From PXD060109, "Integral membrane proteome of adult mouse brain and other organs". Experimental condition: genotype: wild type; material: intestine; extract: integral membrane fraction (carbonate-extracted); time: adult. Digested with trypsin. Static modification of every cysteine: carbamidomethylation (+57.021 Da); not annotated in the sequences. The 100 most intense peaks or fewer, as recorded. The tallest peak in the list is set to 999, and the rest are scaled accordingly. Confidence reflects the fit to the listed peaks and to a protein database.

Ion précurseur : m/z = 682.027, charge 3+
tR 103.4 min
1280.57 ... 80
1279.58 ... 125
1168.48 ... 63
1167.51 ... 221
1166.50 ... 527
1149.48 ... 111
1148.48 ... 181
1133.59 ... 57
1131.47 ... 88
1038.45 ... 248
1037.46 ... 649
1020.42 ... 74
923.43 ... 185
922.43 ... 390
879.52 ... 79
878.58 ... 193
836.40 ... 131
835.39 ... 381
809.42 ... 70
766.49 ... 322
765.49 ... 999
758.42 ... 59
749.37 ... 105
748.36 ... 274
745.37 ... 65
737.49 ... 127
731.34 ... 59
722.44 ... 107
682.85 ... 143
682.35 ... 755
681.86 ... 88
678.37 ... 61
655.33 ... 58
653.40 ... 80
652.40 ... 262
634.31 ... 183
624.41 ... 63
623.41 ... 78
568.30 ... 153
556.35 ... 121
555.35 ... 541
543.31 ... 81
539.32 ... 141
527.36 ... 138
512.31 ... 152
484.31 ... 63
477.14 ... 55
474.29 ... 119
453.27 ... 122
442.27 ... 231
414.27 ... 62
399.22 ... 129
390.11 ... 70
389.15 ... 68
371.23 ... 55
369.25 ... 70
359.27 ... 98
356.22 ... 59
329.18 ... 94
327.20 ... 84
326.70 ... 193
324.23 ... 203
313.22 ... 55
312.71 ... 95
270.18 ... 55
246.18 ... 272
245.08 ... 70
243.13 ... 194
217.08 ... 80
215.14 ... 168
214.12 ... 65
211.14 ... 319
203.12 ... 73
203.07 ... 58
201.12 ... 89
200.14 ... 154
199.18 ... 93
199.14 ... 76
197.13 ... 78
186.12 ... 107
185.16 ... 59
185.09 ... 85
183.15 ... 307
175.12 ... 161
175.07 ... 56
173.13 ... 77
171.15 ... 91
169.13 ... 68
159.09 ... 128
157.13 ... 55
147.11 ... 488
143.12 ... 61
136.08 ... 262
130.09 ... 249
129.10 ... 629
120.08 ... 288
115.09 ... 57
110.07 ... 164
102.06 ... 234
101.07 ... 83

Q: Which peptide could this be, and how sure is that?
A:
1. AKEILPLIEDSSNCDIVK (0.99)

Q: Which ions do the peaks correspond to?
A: y1 = 147.11 | y2 = 246.18 | y3 = 359.27 | y4 = 474.29 | y6 = 748.36 | y7 = 835.39 | y8 = 922.43 | y9 = 1037.46 | y10 = 1166.50 | y11 = 1279.58 | y13++ = 745.37 | b2 = 200.14 | b3 = 329.18 | b4 = 442.27 | b5 = 555.35 | b6 = 652.40 | b6++ = 326.70 | b7 = 765.49 | b8 = 878.58 | y1-H2O = 129.10 | y1-NH3 = 130.09 | y6-NH3 = 731.34 | y9-NH3 = 1020.42 | a4 = 414.27 | a5 = 527.36 | a6 = 624.41 | a7 = 737.49 | int SS = 175.07 | int LP-CO = 183.15 | int DS = 203.07 | int LP = 211.14 | int EI-CO = 215.14 | int ED-CO = 217.08 | int EI = 243.13 | int ED = 245.08 | int ILP = 324.23 | int EIL = 356.22 | int KEI = 371.23 | int CDI = 389.15 | int NCD = 390.11 | int EILP = 453.27 | int SNCD = 477.14 | int KEIL = 484.31 | int PLIED = 568.30 | int PLIEDS = 655.33 | immonium E = 102.06 | b6++ M+1 = 327.20 | b5 M+1 = 556.35 | b6 M+1 = 653.40 | y6 M+1 = 749.37 | b7 M+1 = 766.49 | y7 M+1 = 836.40 | y8 M+1 = 923.43 | y9 M+1 = 1038.45 | y11 M+1 = 1280.57

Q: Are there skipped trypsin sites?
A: 1 found, after K2.

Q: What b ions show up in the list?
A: b2, b3, b4, b5, b6, b7 and b8.

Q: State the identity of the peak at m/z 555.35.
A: m/z 555.35 is identified as b5, representing the first 5 residues (AKEIL), charge 1+.